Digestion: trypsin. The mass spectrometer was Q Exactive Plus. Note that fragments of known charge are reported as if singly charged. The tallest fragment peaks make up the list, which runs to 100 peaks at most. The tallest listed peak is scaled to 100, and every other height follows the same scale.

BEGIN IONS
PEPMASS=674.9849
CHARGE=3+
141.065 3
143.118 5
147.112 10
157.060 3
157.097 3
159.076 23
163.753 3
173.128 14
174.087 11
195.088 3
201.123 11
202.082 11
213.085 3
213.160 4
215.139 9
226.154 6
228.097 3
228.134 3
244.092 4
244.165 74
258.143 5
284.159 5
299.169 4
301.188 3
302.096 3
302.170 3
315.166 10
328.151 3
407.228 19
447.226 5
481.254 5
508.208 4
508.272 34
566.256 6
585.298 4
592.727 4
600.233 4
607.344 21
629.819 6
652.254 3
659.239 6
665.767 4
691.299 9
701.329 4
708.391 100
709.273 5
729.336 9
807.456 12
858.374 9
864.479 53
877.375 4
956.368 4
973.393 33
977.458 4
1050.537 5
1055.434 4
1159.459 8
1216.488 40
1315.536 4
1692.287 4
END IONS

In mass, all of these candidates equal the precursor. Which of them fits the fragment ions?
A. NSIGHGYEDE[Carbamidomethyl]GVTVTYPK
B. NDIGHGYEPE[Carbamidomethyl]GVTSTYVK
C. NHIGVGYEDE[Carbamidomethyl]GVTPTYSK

The answer is A. b and y ions with a match: 17 for A, 2 for B and 1 for C.

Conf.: 90%
Interpreted peaks:
  147.112 y1
  157.097 int. GV
  173.128 int. SI-CO
  174.087 a2
  195.088 int. GH
  201.123 int. SI
  202.082 b2
  226.154 y2-H2O
  244.092 int. E[Carbamidomethyl]G
  244.165 y2
  258.143 int. SIG
  284.159 int. TVT-H2O
  302.096 int. DE[Carbamidomethyl]
  302.170 int. TVT
  315.166 b3
  407.228 y3
  508.272 y4
  600.233 b11-NH3++
  607.344 y5
  708.391 y6
  729.336 b7
  807.456 y7
  858.374 b8
  864.479 y8
  956.368 b9-NH3
  973.393 b9
  1050.537 y9
  1159.459 b10
  1216.488 b11
  1315.536 b12